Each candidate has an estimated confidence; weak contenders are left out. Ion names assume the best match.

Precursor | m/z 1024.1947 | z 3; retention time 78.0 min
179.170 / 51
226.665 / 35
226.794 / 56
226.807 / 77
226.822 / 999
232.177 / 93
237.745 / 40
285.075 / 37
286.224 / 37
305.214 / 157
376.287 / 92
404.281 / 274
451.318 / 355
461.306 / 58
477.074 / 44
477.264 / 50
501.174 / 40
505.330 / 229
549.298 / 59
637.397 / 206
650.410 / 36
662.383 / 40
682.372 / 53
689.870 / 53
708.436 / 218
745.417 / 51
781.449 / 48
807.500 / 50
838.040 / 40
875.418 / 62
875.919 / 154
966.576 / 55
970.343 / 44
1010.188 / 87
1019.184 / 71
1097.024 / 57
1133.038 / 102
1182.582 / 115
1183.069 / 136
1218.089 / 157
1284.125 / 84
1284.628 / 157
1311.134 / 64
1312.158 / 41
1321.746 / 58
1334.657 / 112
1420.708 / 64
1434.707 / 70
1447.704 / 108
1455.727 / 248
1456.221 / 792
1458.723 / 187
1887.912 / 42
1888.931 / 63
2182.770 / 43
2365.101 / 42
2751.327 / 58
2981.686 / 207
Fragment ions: y1 at 451.32, y2 at 637.40, y3 at 708.44, y4 at 807.50, y9 at 1321.75, b1 at 404.28, b2 at 505.33, b12++ at 875.42, b16++ at 1097.02, a1 at 376.29, PC[Carbamidomethyl]DQ internal at 501.17, tag ion at 305.21
Match: [TMTpro]-VTPNMSTWRPC[Carbamidomethyl]DQVESAVAWK[TMTpro]
Estimated probability: 90%
Next best: nothing close
Formula: C123[13C]14H214N32[15N]4O39S2
Theoretical neutral mass: 3069.5661 Da
Mass error: -1.3 ppm
Matched intensity: 25%
Bond coverage: 8 of 20
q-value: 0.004

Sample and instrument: The sample was digested using trypsin. Tandem mass spectra were obtained on Orbitrap Fusion Lumos.